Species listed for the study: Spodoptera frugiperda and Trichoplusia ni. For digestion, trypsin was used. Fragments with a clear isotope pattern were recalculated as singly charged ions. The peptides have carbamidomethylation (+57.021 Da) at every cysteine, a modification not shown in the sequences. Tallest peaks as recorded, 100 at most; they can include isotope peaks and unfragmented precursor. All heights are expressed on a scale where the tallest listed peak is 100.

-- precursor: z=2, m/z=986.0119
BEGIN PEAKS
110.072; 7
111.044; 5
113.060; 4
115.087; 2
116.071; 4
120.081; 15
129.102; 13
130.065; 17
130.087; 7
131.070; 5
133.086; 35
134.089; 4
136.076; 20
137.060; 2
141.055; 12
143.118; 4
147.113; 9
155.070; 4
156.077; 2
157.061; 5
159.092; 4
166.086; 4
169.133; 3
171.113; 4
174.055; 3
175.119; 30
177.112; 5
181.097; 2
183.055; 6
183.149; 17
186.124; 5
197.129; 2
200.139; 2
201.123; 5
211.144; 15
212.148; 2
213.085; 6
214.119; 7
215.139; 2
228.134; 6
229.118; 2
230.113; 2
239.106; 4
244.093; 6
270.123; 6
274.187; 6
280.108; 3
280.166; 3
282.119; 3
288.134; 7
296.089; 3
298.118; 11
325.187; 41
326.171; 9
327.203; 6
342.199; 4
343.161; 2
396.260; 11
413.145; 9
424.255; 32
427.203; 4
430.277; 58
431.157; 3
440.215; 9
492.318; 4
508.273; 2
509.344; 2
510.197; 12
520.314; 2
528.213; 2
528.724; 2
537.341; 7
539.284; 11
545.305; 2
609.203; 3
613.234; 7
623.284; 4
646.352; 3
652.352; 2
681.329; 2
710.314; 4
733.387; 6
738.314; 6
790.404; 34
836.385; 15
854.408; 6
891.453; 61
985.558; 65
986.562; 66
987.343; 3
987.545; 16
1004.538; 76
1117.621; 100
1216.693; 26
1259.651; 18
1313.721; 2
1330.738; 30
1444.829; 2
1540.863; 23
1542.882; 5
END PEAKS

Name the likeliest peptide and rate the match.
1. EWDPLNVIITGSTDGVVR, 99%

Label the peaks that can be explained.
ion	m/z
W immonium	159.09
y1	175.12
int PL-CO	183.15
int NV-CO	186.12
int IT-H2O	197.13
int LN-CO	200.14
int PL	211.14
int PL isotope	212.15
int DP	213.09
int NV	214.12
int IT	215.14
int LN	228.13
y2	274.19
a2	288.13
b2-H2O	298.12
int PLN	325.19
int DPL	326.17
int LNV	327.20
b3-H2O	413.15
int PLNV	424.26
y4	430.28
b3	431.16
int DPLN	440.22
b4-H2O	510.20
b4	528.21
int PLNVI	537.34
y5	545.31
b5-H2O	623.28
y6	646.35
y7	733.39
b6-NH3	738.31
y8	790.40
b7	854.41
y9	891.45
y10	1004.54
y11	1117.62
y12	1216.69
y13	1330.74
y15	1540.86

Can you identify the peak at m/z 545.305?
m/z 545.305 is assigned as y5, that is, the last 5 residues (DGVVR), charge 1+.

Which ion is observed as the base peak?
The ion y11 gives the peak at m/z 1117.621; it corresponds to the last 11 residues (IITGSTDGVVR), charge 1+.